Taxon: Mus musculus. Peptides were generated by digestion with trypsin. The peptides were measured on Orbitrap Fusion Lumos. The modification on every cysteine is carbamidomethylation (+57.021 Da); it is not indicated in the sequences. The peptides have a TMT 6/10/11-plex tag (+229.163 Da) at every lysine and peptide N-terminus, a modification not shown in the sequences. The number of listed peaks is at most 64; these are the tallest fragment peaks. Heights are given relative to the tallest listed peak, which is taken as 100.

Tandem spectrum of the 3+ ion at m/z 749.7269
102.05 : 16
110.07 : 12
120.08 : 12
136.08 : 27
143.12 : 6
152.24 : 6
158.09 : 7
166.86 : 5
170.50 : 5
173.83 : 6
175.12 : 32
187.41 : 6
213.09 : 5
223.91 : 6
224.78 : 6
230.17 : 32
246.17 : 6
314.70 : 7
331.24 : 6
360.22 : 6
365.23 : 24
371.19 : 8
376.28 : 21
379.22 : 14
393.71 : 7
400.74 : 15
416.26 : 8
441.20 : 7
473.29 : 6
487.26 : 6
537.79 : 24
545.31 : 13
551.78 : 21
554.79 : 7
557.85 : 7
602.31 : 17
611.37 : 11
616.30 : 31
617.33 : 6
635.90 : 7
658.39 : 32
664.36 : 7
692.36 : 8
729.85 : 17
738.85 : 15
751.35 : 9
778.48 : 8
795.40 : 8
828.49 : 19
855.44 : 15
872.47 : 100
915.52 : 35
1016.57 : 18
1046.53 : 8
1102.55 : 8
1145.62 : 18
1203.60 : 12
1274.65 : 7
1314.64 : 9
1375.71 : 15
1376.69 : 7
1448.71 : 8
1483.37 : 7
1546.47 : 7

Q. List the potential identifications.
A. RLEEDTEETSGLLEQLR (99%)

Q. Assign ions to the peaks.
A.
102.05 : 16 immonium E
110.07 : 12 ?
120.08 : 12 ?
136.08 : 27 ?
143.12 : 6 ?
152.24 : 6 ?
158.09 : 7 y1-NH3
166.86 : 5 ?
170.50 : 5 ?
173.83 : 6 ?
175.12 : 32 y1
187.41 : 6 ?
213.09 : 5 ?
223.91 : 6 ?
224.78 : 6 ?
230.17 : 32 tag ion
246.17 : 6 ?
314.70 : 7 b3²⁺
331.24 : 6 ?
360.22 : 6 ?
365.23 : 24 ?
371.19 : 8 internal LEQ
376.28 : 21 ?
379.22 : 14 b4²⁺
393.71 : 7 ?
400.74 : 15 ?
416.26 : 8 y3
441.20 : 7 ?
473.29 : 6 ?
487.26 : 6 b6²⁺
537.79 : 24 ?
545.31 : 13 y4
551.78 : 21 b7²⁺
554.79 : 7 ?
557.85 : 7 ?
602.31 : 17 ?
611.37 : 11 b3-NH3
616.30 : 31 b8²⁺
617.33 : 6 ?
635.90 : 7 ?
658.39 : 32 y5
664.36 : 7 ?
692.36 : 8 ?
729.85 : 17 b11-H2O²⁺
738.85 : 15 b11²⁺
751.35 : 9 ?
778.48 : 8 ?
795.40 : 8 b12²⁺
828.49 : 19 y7
855.44 : 15 b5-NH3
872.47 : 100 b5
915.52 : 35 y8
1016.57 : 18 y9
1046.53 : 8 ?
1102.55 : 8 b7
1145.62 : 18 y10
1203.60 : 12 ?
1274.65 : 7 y11
1314.64 : 9 b9-H2O
1375.71 : 15 y12
1376.69 : 7 ?
1448.71 : 8 ?
1483.37 : 7 ?
1546.47 : 7 ?

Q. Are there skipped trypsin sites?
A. 1 (after R1).